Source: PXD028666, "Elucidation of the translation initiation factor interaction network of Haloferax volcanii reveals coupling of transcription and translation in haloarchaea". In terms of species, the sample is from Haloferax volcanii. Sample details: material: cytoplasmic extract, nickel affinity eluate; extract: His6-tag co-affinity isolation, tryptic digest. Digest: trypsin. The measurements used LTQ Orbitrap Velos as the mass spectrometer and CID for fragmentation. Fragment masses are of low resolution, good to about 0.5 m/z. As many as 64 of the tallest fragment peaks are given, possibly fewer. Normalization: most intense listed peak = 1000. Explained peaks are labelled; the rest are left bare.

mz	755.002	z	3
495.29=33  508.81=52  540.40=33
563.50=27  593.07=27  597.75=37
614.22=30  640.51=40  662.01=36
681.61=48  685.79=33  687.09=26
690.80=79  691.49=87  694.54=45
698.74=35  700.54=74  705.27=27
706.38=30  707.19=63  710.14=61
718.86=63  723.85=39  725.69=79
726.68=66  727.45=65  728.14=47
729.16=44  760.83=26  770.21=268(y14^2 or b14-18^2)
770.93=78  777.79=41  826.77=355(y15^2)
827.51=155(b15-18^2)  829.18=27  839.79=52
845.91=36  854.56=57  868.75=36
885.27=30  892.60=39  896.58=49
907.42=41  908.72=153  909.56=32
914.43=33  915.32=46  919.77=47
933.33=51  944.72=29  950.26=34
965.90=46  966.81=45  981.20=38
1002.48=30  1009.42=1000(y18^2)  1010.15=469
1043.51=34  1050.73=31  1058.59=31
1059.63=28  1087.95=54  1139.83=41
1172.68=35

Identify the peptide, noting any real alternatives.
FVSDYLSASVENEDDGGRM(ox)R
Certainty: firm

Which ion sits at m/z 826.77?
For m/z 826.77, the assignment is y15^2: the last 15 residues (LSASVENEDDGGRMR), charge 2+.

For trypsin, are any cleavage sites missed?
1 missed, following R18.

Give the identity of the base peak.
The peak at m/z 1009.42 is y18^2: the last 18 residues (SDYLSASVENEDDGGRMR), charge 2+.